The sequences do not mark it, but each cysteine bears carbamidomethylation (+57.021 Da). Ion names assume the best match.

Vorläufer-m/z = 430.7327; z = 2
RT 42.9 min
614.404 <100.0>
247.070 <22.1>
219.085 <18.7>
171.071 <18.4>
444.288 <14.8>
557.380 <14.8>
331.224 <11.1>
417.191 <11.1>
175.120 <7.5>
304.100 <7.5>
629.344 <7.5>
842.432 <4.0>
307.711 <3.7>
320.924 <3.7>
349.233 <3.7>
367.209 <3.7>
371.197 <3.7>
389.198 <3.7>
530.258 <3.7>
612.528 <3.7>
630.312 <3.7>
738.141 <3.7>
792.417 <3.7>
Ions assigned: 175.120 -> y1 +R | 331.224 -> y3 +VG | 444.288 -> y4 +L | 557.380 -> y5 +L | 614.404 -> y6 +G | 307.711 -> y6++ | 247.070 -> b2 +DM | 304.100 -> b3 +G | 417.191 -> b4 +L | 530.258 -> b5 +L | 629.344 -> b6 +V | 219.085 -> a2
Proposed peptide: DMGLLVGR
How sure: confident, 99%
Monoisotopic mass: 859.4586 Da; Precursor mass error: -9.0 ppm; Intensity explained: 80%; Precursor neutral mass: 859.451 Da; Residues whose order the peaks leave open: D1-M2

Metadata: The sample was digested using trypsin.